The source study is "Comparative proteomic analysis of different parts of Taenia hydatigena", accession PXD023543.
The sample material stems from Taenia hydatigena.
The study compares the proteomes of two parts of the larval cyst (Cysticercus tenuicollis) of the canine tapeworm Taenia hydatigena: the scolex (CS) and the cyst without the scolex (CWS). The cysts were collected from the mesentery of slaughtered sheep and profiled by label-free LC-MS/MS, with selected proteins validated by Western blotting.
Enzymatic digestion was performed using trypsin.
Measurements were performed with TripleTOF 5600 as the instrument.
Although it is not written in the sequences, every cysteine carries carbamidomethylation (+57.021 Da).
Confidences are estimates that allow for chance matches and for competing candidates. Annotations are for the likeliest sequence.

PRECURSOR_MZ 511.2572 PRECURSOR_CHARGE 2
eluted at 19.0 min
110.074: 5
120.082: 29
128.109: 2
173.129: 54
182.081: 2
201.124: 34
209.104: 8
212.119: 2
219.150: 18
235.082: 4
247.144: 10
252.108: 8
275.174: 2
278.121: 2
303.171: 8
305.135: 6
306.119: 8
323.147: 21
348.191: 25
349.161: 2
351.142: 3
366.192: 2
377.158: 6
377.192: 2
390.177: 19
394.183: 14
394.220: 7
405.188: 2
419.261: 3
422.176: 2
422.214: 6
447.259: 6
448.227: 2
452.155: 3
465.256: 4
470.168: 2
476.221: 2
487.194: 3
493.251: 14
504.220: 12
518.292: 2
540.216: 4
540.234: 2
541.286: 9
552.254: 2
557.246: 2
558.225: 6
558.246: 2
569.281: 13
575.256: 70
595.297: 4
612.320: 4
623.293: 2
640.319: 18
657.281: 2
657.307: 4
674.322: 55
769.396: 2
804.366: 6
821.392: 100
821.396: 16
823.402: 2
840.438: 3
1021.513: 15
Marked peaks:
Imm-H	110.074
Imm-F	120.082
a2	173.129
y1	182.081
b2	201.124
internal HA	209.104
internal FV-CO	219.150
internal FV	247.144
internal NH	252.108
internal ANH	323.147
b3	348.191
y3	390.177
internal ANHA	394.183
a4	419.261
internal VANH	422.214
b4	447.259
y4-NH3	487.194
y4	504.220
b5	518.292
y5-NH3	558.225
y5	575.256
y6	674.322
b7	769.396
y7-NH3	804.366
y7	821.392
b8-NH3	823.402
b8	840.438
p	1021.513
Best hit: SLFVANHAY
How sure: 0.99
Molecular formula: C48H68N12O13
Monoisotopic mass: 1020.5029 Da
Precursor error: -3.0 ppm
Explained intensity: 76%
Cleavages seen: 7 of 8
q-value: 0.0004
Precursor neutral mass: 1020.500 Da
Residues whose order the peaks leave open: S1-L2